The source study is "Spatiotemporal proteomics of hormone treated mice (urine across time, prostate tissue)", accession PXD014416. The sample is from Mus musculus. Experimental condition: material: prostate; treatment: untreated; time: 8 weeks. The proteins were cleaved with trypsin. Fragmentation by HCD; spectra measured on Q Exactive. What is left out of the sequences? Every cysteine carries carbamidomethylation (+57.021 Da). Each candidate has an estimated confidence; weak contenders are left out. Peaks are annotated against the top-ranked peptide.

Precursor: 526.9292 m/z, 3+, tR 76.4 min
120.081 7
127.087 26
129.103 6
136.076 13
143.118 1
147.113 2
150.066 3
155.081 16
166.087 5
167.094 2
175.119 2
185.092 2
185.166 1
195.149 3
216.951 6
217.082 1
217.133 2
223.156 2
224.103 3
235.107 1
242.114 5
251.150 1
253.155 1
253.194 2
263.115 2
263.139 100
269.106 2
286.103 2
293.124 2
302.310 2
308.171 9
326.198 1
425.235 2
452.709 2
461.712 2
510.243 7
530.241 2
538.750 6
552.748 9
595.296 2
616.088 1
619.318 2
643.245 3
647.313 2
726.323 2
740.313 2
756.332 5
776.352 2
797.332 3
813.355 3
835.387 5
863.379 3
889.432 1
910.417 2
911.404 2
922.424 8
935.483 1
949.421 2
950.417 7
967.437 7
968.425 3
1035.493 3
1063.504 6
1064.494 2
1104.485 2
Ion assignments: y_1 +F (166.087), y_2 +P (263.139), b_2 +GP (155.081), b_3 +S (242.114), b_8 (797.332), b_9 +L (910.417), b_10 +G (967.437), b_11 +H (1104.485), b_11(2+) (552.748), b_3-H2O (224.103), b_10-H2O (949.421), a_2 (127.087), PS internal (185.092), SE internal (217.082), HL-CO internal (223.156), HL internal (251.150), MH internal (269.106), HLG internal (308.171), immonium F (120.081)
Proposed peptide: GPSSEAMHLGHLVPF
Conf.: 99%
Elemental formula: C71H107N19O20S; Monoisotopic mass: 1577.7660 Da; Intensity explained: 59%; Backbone bonds with an ion: 8 of 14; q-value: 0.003; Source protein: Tryptophan--tRNA ligase, cytoplasmic (Wars1, P32921); Neutral mass: 1577.766 Da; Order taken from the database: G1-P2, S4-H8, L12-V13